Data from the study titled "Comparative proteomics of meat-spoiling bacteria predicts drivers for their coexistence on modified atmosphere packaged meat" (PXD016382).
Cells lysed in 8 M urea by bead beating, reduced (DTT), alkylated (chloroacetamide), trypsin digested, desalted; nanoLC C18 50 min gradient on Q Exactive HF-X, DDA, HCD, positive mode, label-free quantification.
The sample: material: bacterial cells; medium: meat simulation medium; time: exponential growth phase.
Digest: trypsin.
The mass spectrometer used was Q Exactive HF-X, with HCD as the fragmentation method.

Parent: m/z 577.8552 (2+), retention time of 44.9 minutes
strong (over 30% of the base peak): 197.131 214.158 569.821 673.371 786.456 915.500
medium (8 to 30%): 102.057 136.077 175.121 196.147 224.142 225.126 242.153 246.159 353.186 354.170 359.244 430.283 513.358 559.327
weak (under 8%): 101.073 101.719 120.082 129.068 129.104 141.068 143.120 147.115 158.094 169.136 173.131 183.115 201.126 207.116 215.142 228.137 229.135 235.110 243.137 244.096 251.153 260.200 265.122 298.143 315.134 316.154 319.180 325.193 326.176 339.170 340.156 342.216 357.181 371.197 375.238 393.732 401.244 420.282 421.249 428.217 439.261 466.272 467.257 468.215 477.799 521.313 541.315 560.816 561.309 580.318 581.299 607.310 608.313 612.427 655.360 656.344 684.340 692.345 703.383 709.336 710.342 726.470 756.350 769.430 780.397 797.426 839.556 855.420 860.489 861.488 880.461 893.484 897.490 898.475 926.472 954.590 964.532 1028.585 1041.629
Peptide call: LSDLNVPLKR
Estimated confidence: fairly confident, 90%
Formula: C51H91N15O15
Calculated mass: 1153.6819 Da
Mass error: +12.1 ppm
Intensity explained: 10%
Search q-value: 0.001
Measured neutral mass: 1153.696 Da
Ion assignments: 158.094 -> y1-NH3, 173.131 -> a2, 175.121 -> y1, 183.115 -> b2-H2O, 201.126 -> b2, 298.143 -> b3-H2O, 316.154 -> b3, 420.282 -> y7²⁺, 477.799 -> y8²⁺, 513.358 -> y4, 521.313 -> y9²⁺, 612.427 -> y5, 726.470 -> y6, 839.556 -> y7, 954.590 -> y8